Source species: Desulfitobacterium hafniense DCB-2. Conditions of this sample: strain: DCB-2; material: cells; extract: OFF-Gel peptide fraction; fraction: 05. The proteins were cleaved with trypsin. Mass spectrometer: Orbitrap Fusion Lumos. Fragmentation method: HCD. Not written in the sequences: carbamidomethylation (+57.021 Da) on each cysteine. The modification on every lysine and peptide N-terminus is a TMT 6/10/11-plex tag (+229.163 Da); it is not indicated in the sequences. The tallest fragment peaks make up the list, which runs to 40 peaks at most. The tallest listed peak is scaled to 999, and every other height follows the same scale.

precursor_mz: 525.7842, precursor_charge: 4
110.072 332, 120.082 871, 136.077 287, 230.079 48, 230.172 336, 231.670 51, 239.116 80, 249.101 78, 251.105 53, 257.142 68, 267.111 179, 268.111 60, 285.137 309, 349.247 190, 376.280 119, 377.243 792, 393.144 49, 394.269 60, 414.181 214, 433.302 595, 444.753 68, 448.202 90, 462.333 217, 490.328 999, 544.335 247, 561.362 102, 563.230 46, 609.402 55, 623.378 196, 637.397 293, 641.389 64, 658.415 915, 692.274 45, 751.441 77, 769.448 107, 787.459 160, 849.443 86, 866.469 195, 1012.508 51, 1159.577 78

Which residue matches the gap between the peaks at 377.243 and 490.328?
A gap of 113.085 fits leucine or isoleucine (L/I), residue mass 113.084.

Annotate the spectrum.
- b(2), 490.328
- y(4), 658.415
- immonium F, 120.082
- b(1), 377.243
- y(2), 433.302
- cleaved tag, 230.172
- immonium H, 110.072
- FH internal, 285.137
- b(3), 637.397
- immonium Y, 136.077
- y(3)-NH3, 544.335
- a(2), 462.333
- FHE internal, 414.181
- b(5), 866.469
- a(1), 349.247
- HE internal, 267.111
- y(5), 787.459
- y(1), 376.280
- y(5)-H2O, 769.448
- y(3), 561.362
- YFH internal, 448.202
- b(5)-NH3, 849.443
- HE-CO internal, 239.116
- HE-H2O internal, 249.101
- b(7)-NH3, 1159.577
- b(4), 751.441
- FH-CO internal, 257.142
- y(4)-NH3, 641.389
- a(3), 609.402
- b(6)-NH3, 1012.508
- NDY internal, 393.144
- ND internal, 230.079
- DYFH internal, 563.230

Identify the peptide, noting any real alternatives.
1. FIFNDYFHEPQGK (99%)

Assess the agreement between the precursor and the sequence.
Calculation gives m/z 525.7793, hence an error of +9.3 ppm.

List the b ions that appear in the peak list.
b1, b2, b3, b4 and b5.

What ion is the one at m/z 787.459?
m/z 787.459 is due to y(5), that is, the last 5 residues (EPQGK), charge 1+.